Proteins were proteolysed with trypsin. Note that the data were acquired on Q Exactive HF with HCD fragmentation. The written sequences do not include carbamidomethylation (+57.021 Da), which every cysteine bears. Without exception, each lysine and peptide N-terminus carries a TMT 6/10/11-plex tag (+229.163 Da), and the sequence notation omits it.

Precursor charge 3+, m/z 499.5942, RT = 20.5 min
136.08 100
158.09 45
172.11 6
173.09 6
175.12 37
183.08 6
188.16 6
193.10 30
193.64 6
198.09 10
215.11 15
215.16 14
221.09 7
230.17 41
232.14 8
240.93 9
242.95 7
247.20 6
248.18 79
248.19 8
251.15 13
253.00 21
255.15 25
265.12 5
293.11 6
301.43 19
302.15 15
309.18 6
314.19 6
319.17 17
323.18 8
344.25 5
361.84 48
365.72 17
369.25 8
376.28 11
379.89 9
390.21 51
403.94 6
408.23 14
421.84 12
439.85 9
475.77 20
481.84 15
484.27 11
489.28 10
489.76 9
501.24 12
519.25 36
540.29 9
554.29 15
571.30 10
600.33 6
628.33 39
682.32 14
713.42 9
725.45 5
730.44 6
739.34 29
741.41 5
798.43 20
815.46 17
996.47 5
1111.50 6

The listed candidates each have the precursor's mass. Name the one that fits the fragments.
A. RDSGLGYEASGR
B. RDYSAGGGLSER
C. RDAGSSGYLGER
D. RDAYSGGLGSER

A = RDSGLGYEASGR.

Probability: 0.99
Ions assigned:
mz,ion
136.08,immonium Y
158.09,y1-NH3
175.12,y1
193.10,int GY-CO
193.64,b1++
215.11,y2-NH3
221.09,int GY
230.17,intact tag
232.14,y2
251.15,b2++
265.12,int YE-CO
293.11,int YE
302.15,y3-NH3
319.17,y3
323.18,b4++
390.21,y4
408.23,b6++
484.27,b2-NH3
489.76,b7++
501.24,y5-H2O
519.25,y5
554.29,b8++
571.30,b3-NH3
628.33,b4-NH3
682.32,y6
739.34,y7
741.41,b5-NH3
798.43,b6-NH3
815.46,b6
996.47,y10
1111.50,y11